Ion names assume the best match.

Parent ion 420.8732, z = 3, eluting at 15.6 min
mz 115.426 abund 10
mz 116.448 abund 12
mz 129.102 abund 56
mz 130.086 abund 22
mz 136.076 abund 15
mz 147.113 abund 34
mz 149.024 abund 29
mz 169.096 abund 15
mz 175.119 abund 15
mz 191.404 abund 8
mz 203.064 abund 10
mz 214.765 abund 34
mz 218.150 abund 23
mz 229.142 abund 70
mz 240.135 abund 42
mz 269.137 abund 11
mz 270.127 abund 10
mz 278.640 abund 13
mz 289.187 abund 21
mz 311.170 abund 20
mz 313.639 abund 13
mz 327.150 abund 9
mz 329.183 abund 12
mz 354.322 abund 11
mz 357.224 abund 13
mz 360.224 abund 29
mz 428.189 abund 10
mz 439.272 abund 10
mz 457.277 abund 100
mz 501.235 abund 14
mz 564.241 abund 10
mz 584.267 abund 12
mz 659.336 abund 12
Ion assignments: 147.113 y1 +K | 218.150 y2 +A | 289.187 y3 +A | 360.224 y4 +A | 457.277 y5 +P | 229.142 y5 2+ | 659.336 y7 +SD | 501.235 b5 | 129.102 y1-H2O | 130.086 y1-NH3 | 240.135 b2-H2O | 584.267 b6-H2O | 169.096 int(PA) | 203.064 int(SD) | 311.170 int(PAAA)
Match: KEEGGTSDPAAAK
Confidence: 99%
Not ruled out: -
Elemental formula: C51H85N15O22 | Calculated mass: 1259.5994 Da | Bond coverage: 7 of 12 | Order not shown by the fragments: K1-G5, S7-D8

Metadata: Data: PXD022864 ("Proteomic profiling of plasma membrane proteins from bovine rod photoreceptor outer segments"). The study's record names Bos taurus and Mus musculus. Sample conditions: material: retina serial section; section number: 6. The protein sample was treated with trypsin for digestion. Fragmentation: HCD; instrument: Q Exactive HF.